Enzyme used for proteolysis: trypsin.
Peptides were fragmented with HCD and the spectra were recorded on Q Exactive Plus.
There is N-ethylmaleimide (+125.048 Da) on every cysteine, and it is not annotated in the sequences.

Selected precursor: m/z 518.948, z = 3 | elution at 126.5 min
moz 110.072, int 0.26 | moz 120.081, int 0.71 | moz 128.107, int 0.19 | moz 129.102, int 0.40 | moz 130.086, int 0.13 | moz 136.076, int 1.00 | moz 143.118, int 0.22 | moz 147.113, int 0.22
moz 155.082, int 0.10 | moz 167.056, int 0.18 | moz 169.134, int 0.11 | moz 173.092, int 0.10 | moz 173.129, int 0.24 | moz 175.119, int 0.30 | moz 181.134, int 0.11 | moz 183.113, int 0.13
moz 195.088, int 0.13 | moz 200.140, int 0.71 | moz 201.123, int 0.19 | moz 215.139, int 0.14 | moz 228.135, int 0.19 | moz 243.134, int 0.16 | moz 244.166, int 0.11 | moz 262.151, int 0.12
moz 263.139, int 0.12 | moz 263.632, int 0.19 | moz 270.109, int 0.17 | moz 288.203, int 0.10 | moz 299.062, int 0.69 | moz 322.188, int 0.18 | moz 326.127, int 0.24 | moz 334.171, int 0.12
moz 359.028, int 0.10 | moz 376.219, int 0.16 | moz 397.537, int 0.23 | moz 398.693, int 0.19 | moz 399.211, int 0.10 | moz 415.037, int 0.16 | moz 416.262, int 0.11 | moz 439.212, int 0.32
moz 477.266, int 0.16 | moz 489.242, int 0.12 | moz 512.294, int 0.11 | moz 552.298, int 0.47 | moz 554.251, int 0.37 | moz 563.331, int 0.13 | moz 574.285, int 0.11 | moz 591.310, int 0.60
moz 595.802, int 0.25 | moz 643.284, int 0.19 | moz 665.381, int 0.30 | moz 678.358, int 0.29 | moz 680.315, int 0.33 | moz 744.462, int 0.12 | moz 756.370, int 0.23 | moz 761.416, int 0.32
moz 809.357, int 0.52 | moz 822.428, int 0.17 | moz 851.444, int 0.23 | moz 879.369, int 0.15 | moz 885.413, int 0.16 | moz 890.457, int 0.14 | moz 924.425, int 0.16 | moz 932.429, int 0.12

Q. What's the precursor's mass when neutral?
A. (m/z − 1.00728) × 3 = 1553.822 Da.

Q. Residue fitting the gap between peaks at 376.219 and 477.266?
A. The observed gap, 101.047, agrees with the residue mass of threonine (T), 101.048.

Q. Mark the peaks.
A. 110.072: immonium H, 129.102: y1-18, 130.086: y1-17, 147.113: y1, 195.088: b2, 200.140: y2-18, 201.123: y2-17, 326.127: b3, 376.219: y4, 439.212: b4, 477.266: y5, 552.298: b5, 574.285: y6-17, 591.310: y6, 665.381: b6, 761.416: y8, 851.444: b8, 890.457: y9

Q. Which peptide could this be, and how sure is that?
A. GHMILLEGINTGTAK (confidence 99%)

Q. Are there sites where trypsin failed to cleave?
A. Zero.

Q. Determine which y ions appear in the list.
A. y1, y4, y5, y6, y8 and y9.

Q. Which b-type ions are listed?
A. b2, b3, b4, b5, b6 and b8.

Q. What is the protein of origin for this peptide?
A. Nuclear pore membrane glycoprotein 210 (Gp210, A1Z6H7), residues 195 to 209.